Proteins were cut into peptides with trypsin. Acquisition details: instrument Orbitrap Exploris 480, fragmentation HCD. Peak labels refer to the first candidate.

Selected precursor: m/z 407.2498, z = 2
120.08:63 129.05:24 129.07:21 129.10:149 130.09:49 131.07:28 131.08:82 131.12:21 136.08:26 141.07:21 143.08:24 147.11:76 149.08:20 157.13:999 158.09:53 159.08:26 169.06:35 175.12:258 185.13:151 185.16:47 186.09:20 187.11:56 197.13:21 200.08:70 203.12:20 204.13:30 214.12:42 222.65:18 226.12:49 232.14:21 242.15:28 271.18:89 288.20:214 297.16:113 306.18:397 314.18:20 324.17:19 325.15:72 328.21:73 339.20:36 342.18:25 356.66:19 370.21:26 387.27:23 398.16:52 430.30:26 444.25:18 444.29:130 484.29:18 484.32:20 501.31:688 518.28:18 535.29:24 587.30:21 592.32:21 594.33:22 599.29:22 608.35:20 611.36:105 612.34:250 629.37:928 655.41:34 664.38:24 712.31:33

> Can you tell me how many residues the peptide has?
Number of residues: 8.

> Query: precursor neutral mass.
From (m/z − 1.00728) × 2 we get 812.485 Da.

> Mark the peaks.
y(1)+ +R 175.12, y(2)+ +L 288.20, y(3)+ +V 387.27, y(4)+ +G 444.29, y(4)++ 222.65, y(5)+ +G 501.31, y(6)+ +Q 629.37, b(2)+ +AI 185.13, b(4)+ +QG 370.21, y(1)-NH3+ 158.09, y(2)-NH3+ 271.18, y(5)-NH3+ 484.29, y(6)-NH3+ 612.34, a(2)+ 157.13, int QG 186.09, int GGV 214.12, int IQ 242.15, int QGGV 342.18

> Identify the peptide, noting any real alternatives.
AIQGGVLR - 99%

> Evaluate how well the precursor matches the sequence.
From the calculated m/z, 407.2507, an error of -2.2 ppm follows.

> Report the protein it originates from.
Uncharacterized protein (AXG93_1962s1700, A0A176WF98), residues 434 to 441.

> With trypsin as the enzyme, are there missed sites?
Count: 0.

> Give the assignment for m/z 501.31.
You are looking at y(5)+ at m/z 501.31, which corresponds to the last 5 residues (GGVLR), charge 1+.